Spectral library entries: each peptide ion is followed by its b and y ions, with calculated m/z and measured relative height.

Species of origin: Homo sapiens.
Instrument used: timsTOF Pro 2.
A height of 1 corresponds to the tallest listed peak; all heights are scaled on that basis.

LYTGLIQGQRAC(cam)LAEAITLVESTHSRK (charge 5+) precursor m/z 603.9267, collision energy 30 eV
422.717, 0.726 = y7^2;
527.305, 0.789 = y4;
528.793, 1.000 = y9^2;
548.308, 0.406 = b5;
579.317, 0.743 = y10^2;
635.859, 0.880 = y11^2;
671.378, 0.474 = y12^2;
681.353, 0.628 = b12^2;
715.385, 0.594 = y6;
735.899, 0.617 = y13^2;
771.418, 0.503 = y14^2;
773.414, 0.554 = b14^2;
844.427, 0.137 = y7;
943.494, 0.354 = y17^2;
943.496, 0.171 = y8;
1056.580, 0.211 = y9

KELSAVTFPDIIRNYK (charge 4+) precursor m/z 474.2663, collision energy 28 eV
258.145, 0.354 = b2;
371.229, 0.314 = b3;
458.261, 0.398 = b4;
461.261, 0.274 = y7^2;
509.788, 1.000 = y8^2;
529.298, 0.717 = b5;
580.320, 0.292 = y4;
583.322, 0.566 = y9^2;
628.366, 0.500 = b6;
633.846, 0.420 = y10^2;
693.404, 0.301 = y5;
729.414, 0.283 = b7;
806.488, 0.292 = y6;
874.473, 0.296 = b15^2;
876.483, 0.208 = b8;
921.515, 0.381 = y7;
1018.568, 0.420 = y8

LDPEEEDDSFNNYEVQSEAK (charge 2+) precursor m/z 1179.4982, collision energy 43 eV
562.283, 0.571 = y5;
661.352, 1.000 = y6;
790.394, 0.612 = y7;
943.353, 0.357 = b8;
1030.385, 0.745 = b9;
1697.645, 0.204 = b14

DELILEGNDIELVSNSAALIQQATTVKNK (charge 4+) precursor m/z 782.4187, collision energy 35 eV
245.077, 0.817 = b2;
358.161, 0.722 = b3;
389.251, 0.367 = y3;
471.245, 1.000 = b4;
488.319, 0.483 = y4;
565.830, 0.311 = y10^2;
584.329, 0.556 = b5;
589.367, 0.511 = y5;
622.372, 0.461 = y11^2;
657.891, 0.650 = y12^2;
690.414, 0.283 = y6;
693.409, 0.855 = y13^2;
713.372, 0.328 = b6;
736.925, 0.511 = y14^2;
761.452, 0.395 = y7;
793.947, 0.261 = y15^2;
837.463, 0.844 = y16^2;
884.436, 0.639 = b8;
886.997, 0.605 = y17^2;
889.510, 0.645 = y8;
943.539, 0.656 = y18^2;
999.463, 0.294 = b9;
1008.060, 0.572 = y19^2;
1017.569, 0.511 = y9;
1064.602, 0.433 = y20^2;
1112.547, 0.222 = b10;
1130.653, 0.850 = y10;
1207.648, 0.672 = y23^2;
1241.590, 0.061 = b11;
1243.737, 0.428 = y11;
1314.774, 0.150 = y12

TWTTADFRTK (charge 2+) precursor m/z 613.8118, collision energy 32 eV
404.262, 1.000 = y3;
551.330, 0.650 = y4;
666.357, 0.683 = y5;
737.394, 0.858 = y6;
838.442, 0.858 = y7;
939.489, 0.625 = y8;
1125.569, 0.633 = y9